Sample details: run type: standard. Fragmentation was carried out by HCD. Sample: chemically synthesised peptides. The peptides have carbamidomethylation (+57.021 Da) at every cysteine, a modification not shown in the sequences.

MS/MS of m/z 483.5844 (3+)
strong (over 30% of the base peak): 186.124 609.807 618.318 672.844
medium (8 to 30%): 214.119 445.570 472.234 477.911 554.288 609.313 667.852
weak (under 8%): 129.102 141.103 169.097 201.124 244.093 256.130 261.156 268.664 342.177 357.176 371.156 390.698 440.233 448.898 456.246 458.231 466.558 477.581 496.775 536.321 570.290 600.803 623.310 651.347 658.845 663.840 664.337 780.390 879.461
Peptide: NVQDLVEDFKNK [99%]
Modified residues: none
Calculated mass: 1447.7307 Da
Error: +0.5 ppm
Matched intensity: 79%
Bond coverage: 9 of 11
Neutral mass: 1447.731 Da
Fragment matches: 129.10 (y1-H2O+), 186.12 (a2+), 214.12 (b2+), 244.09 (internal QD), 261.16 (y2+), 268.66 (y4++), 342.18 (b3+), 357.18 (internal QDL), 390.70 (y6++), 440.23 (y7++), 445.57 (y11+++), 456.25 (internal VQDL), 477.58 (precursor-H2O+++), 477.91 (precursor-NH3+++), 496.78 (y8++), 536.32 (y4+), 554.29 (y9++), 570.29 (b5+), 609.31 (y10-H2O++), 609.81 (y10-NH3++), 618.32 (y10++), 651.35 (y5+), 658.85 (y11-H2O++), 667.85 (y11++), 780.39 (y6+), 879.46 (y7+)